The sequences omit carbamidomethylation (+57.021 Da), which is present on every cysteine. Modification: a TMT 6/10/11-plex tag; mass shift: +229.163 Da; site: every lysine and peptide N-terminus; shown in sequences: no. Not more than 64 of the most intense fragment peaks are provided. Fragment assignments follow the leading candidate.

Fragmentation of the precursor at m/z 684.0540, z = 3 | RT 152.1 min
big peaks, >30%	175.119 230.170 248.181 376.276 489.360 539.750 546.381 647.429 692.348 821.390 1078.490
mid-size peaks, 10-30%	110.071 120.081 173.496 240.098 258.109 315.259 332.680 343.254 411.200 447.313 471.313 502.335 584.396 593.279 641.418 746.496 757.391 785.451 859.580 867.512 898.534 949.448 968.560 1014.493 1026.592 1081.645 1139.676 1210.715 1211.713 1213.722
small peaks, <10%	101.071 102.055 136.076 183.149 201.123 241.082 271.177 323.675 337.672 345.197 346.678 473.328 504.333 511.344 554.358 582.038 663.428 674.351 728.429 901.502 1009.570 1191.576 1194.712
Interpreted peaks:
- y1 +K, 376.276
- y2 +I, 489.360
- y3 +G, 546.381
- y4 +T, 647.429
- y5 +V, 746.496
- y6 +L, 859.580
- b3 +EM(+15.99)S, 593.279
- b4 +V, 692.348
- b5 +E, 821.390
- b6 +Q, 949.448
- b7 +E, 1078.490
- b8 +I, 1191.576
- b5-CH4SO, 757.391
- b7-CH4SO, 1014.493
- imm(Q), 101.071
- imm(E), 102.055
- whole tag, 230.170
Sequence: EM(+15.99)SVEQEILVTGIK
Estimated probability: 0.99
Alternatives: nothing close
Mods: oxidation on M2; Chemical formula: C84[13C]8H158N18[15N]2O29S; Intensity explained: 46%; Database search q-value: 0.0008; Specificity: one end was not made by the enzyme

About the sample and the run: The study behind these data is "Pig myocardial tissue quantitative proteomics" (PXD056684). Origin (species): Sus scrofa domesticus. The sample: strain: Large White; material: myocardial tissue. Proteolytic enzyme: trypsin. Instrument = Orbitrap Fusion; fragmentation = HCD.